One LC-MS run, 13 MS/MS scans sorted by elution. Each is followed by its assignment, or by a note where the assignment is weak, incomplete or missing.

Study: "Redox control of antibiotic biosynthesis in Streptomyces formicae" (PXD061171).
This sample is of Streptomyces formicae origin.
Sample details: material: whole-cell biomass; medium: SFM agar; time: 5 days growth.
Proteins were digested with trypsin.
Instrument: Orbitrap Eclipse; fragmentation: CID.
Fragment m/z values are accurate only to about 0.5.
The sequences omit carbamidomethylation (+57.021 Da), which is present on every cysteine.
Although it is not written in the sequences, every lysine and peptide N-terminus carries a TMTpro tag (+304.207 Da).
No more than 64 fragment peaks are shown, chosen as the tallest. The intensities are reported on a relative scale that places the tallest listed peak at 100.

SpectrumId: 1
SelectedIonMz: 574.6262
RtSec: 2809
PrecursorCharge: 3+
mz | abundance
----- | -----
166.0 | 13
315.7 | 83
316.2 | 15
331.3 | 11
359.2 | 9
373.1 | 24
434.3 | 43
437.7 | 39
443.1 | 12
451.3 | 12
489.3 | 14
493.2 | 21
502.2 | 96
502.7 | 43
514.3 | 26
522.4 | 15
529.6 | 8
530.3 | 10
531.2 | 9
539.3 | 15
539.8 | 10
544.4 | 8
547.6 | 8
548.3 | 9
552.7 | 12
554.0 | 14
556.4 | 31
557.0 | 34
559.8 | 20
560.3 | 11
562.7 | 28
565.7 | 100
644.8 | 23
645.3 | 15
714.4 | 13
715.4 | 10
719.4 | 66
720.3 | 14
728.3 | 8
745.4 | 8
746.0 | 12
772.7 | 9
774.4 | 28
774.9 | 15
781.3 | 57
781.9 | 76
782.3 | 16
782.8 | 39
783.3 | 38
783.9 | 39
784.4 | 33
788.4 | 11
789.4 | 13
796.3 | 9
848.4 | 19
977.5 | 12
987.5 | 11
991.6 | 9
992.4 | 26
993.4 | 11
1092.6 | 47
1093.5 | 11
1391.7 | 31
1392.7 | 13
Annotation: y8^2 = 502.2, y5^2 = 315.7, b4 = 719.4, b7 = 1092.6, b1 = 434.3, y7^2 = 437.7, b10 = 1391.7, b11^2 = 774.4, y4-NH3 = 514.3, y6^2 = 373.1, y11^2 = 644.8, y9^2 = 559.8, b5 = 848.4, b4 isotope = 720.3, b6^2 = 489.3, b10 isotope = 1392.7, b6 = 977.5, b7 isotope = 1093.5, y2 = 331.3, y6 = 745.4
Proposed sequence: ELGDEEDVAERR
Match probability: 99%
Alternative assignments: none found
Precursor error: +0.9 ppm; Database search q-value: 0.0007

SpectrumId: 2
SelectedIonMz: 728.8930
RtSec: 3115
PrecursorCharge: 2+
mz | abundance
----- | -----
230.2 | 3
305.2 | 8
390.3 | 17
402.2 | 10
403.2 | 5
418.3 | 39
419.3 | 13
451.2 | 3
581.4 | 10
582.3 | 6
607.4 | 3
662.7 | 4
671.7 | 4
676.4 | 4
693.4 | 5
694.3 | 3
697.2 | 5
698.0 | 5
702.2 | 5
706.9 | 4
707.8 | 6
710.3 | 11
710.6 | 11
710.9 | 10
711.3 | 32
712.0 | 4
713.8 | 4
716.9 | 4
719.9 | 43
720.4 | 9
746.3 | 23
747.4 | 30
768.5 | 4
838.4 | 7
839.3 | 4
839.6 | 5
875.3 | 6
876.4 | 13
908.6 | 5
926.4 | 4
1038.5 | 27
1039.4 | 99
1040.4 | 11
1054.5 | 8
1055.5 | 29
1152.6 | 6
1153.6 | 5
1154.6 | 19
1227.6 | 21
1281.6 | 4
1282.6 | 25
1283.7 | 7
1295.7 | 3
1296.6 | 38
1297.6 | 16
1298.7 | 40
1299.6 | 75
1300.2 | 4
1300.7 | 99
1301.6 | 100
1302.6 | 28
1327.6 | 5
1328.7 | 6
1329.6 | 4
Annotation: b1 = 418.3, y9 = 1038.5, y7 = 746.3, a1 = 390.3, b1 isotope = 419.3, b3 = 710.6, y3 = 402.2, b2 = 581.4, b7 = 1054.5, b5 = 838.4, y8 = 875.3, b9 = 1281.6, b5 isotope = 839.3
Proposed sequence: IYEGASEVQR at M+1
Match probability: 90%
Alternative assignments: none found
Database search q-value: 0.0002

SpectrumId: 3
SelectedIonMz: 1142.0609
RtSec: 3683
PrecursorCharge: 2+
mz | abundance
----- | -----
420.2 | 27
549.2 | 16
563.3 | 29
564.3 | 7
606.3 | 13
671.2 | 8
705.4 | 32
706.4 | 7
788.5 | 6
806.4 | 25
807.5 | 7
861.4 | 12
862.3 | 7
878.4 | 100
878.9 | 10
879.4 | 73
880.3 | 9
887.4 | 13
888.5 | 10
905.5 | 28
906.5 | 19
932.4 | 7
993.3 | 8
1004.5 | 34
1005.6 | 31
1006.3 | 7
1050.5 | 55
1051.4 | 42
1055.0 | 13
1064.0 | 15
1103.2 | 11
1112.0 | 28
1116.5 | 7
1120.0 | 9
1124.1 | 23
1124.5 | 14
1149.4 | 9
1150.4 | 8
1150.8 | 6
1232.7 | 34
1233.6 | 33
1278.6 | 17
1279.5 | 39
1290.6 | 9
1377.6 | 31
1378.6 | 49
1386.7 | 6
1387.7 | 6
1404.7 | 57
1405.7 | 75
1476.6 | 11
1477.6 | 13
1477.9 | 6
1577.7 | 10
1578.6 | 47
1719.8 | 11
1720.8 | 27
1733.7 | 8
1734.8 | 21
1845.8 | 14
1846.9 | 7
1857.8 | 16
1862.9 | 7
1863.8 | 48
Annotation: y6 = 878.4, b11 = 1404.7, y8 = 1050.5, y8 isotope = 1051.4, b9 = 1232.7, b7 = 1004.5, b9 isotope = 1233.6, b4 = 705.4, y11 = 1377.6, y4 = 563.3, b6 = 905.5, b1 = 420.2, b5 = 806.4, b6 isotope = 906.5, y10 = 1278.6, b2 = 549.2, y16-NH3 = 1845.8, b6-H2O = 887.4, b3 = 606.3, y12 isotope = 1477.6, y6-NH3 = 861.4, y12 = 1476.6, b13 = 1719.8, y13 = 1577.7, y9 = 1149.4, y7 = 993.3, y9 isotope = 1150.4, y15 = 1733.7, y4 isotope = 564.3, y16 = 1862.9, y16-NH3 isotope = 1846.9, b8-NH3 = 1116.5, y6-NH3 isotope = 862.3, b4 isotope = 706.4, b5 isotope = 807.5, b5-H2O = 788.5, b11-H2O = 1386.7
Proposed sequence: DEGVTVVEVGDWEHHNR at M+1
Match probability: 98%
Alternative assignments: none found
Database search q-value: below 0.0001

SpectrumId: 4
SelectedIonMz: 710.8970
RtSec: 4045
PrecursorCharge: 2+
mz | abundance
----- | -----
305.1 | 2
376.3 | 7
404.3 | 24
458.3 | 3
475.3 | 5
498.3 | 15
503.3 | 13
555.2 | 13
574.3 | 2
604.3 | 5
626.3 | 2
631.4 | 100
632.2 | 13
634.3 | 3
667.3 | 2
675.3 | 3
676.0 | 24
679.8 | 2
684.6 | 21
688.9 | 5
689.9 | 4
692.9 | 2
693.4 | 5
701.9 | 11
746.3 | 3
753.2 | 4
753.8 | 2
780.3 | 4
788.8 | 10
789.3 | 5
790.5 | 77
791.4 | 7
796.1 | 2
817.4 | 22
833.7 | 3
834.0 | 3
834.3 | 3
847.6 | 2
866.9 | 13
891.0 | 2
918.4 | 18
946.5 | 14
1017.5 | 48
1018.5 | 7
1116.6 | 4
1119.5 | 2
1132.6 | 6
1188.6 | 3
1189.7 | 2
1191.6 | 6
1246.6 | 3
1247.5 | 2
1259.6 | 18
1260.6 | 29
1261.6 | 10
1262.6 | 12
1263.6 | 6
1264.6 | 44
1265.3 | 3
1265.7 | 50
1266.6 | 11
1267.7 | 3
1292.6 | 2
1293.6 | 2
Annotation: y6 = 631.4, b5 = 790.5, y10 = 1017.5, b1 = 404.3, y8 = 817.4, y9 = 918.4, b7 = 946.5, b2 = 503.3, y6 isotope = 632.2, precursor-H2O^2 = 701.9, b5 isotope = 791.4, a1 = 376.3, y10 isotope = 1018.5, b8 = 1132.6, b3 = 604.3, y4 = 475.3, b10 = 1246.6, y4-NH3 = 458.3, b4 = 675.3, y7 = 746.3, b10 isotope = 1247.5, b6 = 847.6, y5 = 574.3
Proposed sequence: VVTADGVWGGR
Match probability: 99%
Alternative assignments: none found
Precursor error: -0.0 ppm; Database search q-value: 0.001

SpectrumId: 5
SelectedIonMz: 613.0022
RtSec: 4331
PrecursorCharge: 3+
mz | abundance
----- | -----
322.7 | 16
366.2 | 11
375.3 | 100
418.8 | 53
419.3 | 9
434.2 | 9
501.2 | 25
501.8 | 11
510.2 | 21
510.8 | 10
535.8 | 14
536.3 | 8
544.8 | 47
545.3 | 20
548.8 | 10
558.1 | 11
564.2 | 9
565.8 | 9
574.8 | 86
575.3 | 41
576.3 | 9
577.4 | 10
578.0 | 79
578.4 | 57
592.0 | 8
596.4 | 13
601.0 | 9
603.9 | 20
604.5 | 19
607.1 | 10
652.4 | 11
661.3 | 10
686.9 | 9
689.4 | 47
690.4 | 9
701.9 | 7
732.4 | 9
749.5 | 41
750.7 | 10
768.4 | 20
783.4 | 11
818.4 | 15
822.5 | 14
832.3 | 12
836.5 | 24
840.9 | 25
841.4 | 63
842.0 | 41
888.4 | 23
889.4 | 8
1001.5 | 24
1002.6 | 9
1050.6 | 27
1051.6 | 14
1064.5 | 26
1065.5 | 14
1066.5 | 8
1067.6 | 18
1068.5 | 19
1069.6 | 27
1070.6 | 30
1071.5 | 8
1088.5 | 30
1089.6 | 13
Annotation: b4^2 = 375.3, b7^2 = 574.8, y6 = 689.4, b4 = 749.5, b5-NH3 = 888.4, y7 = 818.4, b4 isotope = 750.7, y6 isotope = 690.4, y4 or b1 = 434.2, b5-NH3 isotope = 889.4
Proposed sequence: ELSDRIEVRSGDR at M+1
Match probability: 30%
Alternative assignments: none found

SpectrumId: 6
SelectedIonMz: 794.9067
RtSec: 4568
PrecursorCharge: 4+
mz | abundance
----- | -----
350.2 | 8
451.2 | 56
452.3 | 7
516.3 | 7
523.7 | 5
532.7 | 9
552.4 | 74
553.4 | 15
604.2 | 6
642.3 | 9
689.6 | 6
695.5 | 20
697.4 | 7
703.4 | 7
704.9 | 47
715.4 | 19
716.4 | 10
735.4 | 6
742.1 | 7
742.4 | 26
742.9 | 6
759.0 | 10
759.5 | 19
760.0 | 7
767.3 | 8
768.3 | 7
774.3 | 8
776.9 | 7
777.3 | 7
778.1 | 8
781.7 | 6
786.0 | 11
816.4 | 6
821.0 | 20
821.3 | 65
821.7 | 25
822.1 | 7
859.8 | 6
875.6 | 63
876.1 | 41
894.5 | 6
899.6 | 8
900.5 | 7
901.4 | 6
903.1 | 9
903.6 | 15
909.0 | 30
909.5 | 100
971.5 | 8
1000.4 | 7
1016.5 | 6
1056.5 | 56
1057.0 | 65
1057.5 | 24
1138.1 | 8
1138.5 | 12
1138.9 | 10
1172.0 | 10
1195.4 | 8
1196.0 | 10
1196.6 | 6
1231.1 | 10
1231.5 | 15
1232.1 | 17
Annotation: y2 = 552.4, b18^2 = 1057.0, y1 = 451.2, y12^2 = 821.7, y3 = 715.4, y2 isotope = 553.4, b21^2 = 1231.5, b19^2 = 1138.5, b20^2 = 1196.0, y3 isotope = 716.4, y6^2 = 532.7, b15^2 = 903.1, b16^2 = 971.5, b12^2 = 767.3, y3-H2O = 697.4, b4 = 703.4, y1 isotope = 452.3, b5 = 816.4, b3 = 604.2
Proposed sequence: GQNVLTEGGDEEALSHGIYDAYTK at M+1
Match probability: 99%
Alternative assignments: none found
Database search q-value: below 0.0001

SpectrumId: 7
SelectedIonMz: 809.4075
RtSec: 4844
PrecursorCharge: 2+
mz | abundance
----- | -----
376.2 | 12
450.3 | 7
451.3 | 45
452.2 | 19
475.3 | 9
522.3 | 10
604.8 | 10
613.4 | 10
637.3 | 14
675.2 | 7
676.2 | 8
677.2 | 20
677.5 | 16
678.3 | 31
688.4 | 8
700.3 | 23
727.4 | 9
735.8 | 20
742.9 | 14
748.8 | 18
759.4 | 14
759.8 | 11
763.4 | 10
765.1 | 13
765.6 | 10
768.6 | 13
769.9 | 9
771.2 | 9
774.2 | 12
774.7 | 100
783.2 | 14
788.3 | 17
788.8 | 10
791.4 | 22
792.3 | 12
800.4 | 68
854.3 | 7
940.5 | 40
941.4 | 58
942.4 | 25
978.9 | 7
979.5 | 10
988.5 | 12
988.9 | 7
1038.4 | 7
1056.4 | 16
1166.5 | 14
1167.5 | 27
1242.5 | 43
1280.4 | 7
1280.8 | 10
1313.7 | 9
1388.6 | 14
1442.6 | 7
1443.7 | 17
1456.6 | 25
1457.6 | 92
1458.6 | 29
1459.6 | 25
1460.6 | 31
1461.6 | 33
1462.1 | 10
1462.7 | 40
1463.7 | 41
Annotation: none
Proposed sequence: not identified

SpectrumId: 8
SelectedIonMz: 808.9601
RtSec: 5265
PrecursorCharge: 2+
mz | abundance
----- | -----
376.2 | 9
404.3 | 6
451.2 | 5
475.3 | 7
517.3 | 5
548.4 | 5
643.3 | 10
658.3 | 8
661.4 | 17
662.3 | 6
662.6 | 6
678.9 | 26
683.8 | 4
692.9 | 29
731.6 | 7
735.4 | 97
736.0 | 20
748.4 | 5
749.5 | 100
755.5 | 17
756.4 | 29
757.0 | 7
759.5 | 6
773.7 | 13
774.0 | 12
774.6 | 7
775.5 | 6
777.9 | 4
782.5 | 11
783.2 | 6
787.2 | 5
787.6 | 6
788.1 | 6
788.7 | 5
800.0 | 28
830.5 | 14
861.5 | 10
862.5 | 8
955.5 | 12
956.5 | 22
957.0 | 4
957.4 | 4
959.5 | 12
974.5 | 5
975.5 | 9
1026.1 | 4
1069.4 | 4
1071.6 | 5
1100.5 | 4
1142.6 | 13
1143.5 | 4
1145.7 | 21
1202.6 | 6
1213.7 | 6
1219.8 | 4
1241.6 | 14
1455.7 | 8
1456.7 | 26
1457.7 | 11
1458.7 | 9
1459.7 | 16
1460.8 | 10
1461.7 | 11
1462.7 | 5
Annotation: b7-H2O = 956.5, y6 = 755.5, b4 = 661.4, b9 = 1142.6, y8 = 955.5, b4-H2O = 643.3, b6 = 861.5, b1 = 376.2, b2 = 475.3, b4 isotope = 662.3, b7 = 974.5, b8 = 1071.6, b9 isotope = 1143.5
Proposed sequence: AVADAELPAWLR at M+1
Match probability: 75%
Alternative assignments: none found

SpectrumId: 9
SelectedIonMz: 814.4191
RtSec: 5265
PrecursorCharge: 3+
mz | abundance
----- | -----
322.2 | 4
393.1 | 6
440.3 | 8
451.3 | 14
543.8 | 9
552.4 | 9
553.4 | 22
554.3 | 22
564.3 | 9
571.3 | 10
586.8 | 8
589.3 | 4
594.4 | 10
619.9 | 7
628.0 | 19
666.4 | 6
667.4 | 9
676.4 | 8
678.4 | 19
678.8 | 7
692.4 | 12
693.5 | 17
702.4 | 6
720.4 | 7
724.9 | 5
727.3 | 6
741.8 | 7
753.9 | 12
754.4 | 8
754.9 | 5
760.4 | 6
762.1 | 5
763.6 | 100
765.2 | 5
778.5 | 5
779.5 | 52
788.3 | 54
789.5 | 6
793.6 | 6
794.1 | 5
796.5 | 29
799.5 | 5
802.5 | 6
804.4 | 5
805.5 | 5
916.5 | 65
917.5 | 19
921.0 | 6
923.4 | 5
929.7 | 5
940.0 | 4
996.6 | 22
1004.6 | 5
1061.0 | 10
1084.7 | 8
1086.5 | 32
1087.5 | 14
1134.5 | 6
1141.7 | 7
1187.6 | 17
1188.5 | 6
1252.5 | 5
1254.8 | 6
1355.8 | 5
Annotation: y14^2 = 763.6, b6 = 916.5, y9 = 1086.5, b7-NH3 = 996.6, b11^2 = 678.4, b6 isotope = 917.5, b10^2 = 628.0, y10 = 1187.6, y9 isotope = 1087.5, a4 = 692.4, y10^2 = 594.4, y9^2 = 543.8, y5 = 564.3, b8 = 1084.7, b9 = 1141.7, b4 = 720.4, y6 = 727.3, y10 isotope = 1188.5, b4-H2O = 702.4, b10 = 1254.8, b5-H2O = 799.5, b11 = 1355.8
Proposed sequence: VDNSPVPAGITPDFYAGW[Trp->Kynurenin]AR
Match probability: 35%
Alternative assignments: none found

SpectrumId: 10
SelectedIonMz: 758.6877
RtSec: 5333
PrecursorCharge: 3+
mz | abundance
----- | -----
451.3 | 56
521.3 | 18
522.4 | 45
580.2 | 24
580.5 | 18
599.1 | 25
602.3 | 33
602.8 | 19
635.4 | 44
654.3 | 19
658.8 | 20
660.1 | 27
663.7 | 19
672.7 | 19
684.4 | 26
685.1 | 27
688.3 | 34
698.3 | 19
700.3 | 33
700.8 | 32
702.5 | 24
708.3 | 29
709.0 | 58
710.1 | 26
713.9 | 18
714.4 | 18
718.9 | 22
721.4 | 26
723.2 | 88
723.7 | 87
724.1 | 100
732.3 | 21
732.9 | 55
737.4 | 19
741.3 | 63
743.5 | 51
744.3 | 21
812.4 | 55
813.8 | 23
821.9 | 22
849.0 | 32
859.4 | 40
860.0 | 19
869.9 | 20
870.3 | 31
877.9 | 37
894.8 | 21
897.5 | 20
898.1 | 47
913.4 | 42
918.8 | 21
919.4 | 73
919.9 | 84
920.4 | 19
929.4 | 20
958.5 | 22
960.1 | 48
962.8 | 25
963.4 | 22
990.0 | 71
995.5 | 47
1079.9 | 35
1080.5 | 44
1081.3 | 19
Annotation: y16^2 = 724.1, y9 or b6 = 913.4, b16^2 = 870.3, b4-H2O = 721.4, y7-NH3 = 684.4, b15^2 = 821.9
Proposed sequence: M[Oxidation]TADSSAGSSGSPDAPGSVDR at M+2
Match probability: 40%
Alternative assignments: none found

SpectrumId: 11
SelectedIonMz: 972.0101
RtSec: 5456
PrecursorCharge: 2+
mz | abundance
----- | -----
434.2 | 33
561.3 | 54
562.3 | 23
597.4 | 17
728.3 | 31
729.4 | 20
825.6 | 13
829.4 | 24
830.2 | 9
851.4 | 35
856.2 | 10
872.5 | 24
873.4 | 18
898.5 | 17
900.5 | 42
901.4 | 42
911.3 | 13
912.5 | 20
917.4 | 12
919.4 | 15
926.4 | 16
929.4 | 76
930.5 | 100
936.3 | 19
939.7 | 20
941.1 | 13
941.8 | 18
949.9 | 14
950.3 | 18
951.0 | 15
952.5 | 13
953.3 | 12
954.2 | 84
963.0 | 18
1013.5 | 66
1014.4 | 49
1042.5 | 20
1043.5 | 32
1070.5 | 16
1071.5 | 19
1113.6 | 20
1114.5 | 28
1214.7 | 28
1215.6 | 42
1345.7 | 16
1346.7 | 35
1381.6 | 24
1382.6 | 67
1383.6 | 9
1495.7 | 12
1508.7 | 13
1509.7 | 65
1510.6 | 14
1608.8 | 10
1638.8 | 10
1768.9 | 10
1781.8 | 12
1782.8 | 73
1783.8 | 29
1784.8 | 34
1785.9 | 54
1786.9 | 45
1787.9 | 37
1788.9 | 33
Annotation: y8 = 929.4, b6 = 1013.5, y4 = 561.3, b6 isotope = 1014.4, b5 = 900.5, b1 = 434.2, b3 = 728.3, y11 = 1214.7, b4 = 829.4, y7 = 872.5, b10 = 1381.6, y4 isotope = 562.3, y9 = 1042.5, y8-NH3 = 912.5, y10 = 1113.6, b2 = 597.4, b7 = 1070.5, y12 = 1345.7, y13 = 1508.7, b4 isotope = 830.2
Proposed sequence: EYMTAIGPVDILCR at M+1
Match probability: 99%
Alternative assignments: none found
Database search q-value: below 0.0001

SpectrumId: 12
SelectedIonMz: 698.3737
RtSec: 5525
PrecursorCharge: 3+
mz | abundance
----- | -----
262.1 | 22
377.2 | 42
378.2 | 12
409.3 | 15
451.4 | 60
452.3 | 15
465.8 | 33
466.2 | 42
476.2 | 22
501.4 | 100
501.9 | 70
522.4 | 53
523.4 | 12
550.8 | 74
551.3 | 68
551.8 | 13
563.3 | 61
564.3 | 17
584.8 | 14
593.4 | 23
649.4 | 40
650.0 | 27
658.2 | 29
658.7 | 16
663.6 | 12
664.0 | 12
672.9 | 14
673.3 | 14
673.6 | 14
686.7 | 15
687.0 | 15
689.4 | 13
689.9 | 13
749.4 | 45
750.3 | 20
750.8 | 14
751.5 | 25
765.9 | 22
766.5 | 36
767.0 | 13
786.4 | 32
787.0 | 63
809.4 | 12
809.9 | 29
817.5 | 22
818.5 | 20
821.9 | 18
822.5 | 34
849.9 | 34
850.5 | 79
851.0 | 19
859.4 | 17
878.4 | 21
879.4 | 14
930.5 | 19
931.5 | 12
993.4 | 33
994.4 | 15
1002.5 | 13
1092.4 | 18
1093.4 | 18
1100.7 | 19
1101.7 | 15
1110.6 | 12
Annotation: b8^2 = 550.8, y5 = 563.3, y7 = 749.4, y3 = 377.2, y9 = 993.4, b5 = 817.5, y4 = 476.2, b12^2 = 765.9, y2 = 262.1, y8 = 878.4, y7 isotope = 750.3, b8 = 1100.7, b6 = 930.5, y10 = 1092.4, y16^2 or b14^2 = 859.4, y5 isotope = 564.3, b8 isotope = 1101.7, y9 isotope = 994.4, b10^2 = 672.9, y8 isotope = 879.4, b4 = 689.4, b13^2 = 809.4, b10-H2O^2 = 664.0, b6 isotope = 931.5, y3 isotope = 378.2
Proposed sequence: ASLIQIAVDEGESVN[Deamidated]SR
Match probability: 95%
Alternative assignments: none found
Precursor error: +1.0 ppm; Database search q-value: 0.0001

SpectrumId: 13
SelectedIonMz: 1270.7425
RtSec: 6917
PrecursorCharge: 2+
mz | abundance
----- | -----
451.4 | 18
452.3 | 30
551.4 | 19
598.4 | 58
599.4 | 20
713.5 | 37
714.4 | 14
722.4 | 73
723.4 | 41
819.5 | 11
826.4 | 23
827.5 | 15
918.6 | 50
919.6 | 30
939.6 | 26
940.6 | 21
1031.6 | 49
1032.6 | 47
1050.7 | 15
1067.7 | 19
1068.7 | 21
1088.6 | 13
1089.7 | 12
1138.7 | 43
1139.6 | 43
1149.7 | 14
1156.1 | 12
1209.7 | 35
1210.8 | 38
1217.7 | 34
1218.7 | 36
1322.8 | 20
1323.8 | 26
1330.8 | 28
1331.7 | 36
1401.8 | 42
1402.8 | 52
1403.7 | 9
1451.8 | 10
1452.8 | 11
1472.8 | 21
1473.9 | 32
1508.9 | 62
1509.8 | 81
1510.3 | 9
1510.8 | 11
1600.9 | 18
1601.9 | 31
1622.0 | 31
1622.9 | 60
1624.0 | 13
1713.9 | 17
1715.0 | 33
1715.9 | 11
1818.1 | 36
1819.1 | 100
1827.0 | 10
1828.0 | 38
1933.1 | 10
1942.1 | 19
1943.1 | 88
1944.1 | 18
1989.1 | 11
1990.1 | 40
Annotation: b4 = 722.4, y11 = 1508.9, y2 = 598.4, b6 = 918.6, b7 = 1031.6, y7 = 1138.7, b11 = 1401.8, b4 isotope = 723.4, y3 = 713.5, y14 = 1818.1, y8 = 1209.7, b9 = 1217.7, y12 = 1622.0, b1 = 452.3, b6 isotope = 919.6, b10 = 1330.8, y5 = 939.6, y4 = 826.4, b12 = 1472.8, y2 isotope = 599.4, y9 = 1322.8, b16 = 1942.1, b2 = 551.4, y6 = 1067.7, y1 = 451.4, b13 = 1600.9, b14 = 1713.9, y6-NH3 = 1050.7, y4 isotope = 827.5, y3 isotope = 714.4, b8 = 1088.6, b5 = 819.5, y10 isotope = 1452.8, y16 = 1989.1, b15 = 1827.0, y10 = 1451.8
Proposed sequence: FVGNPVLGELAAQLLDFK at M+1
Match probability: 98%
Alternative assignments: none found
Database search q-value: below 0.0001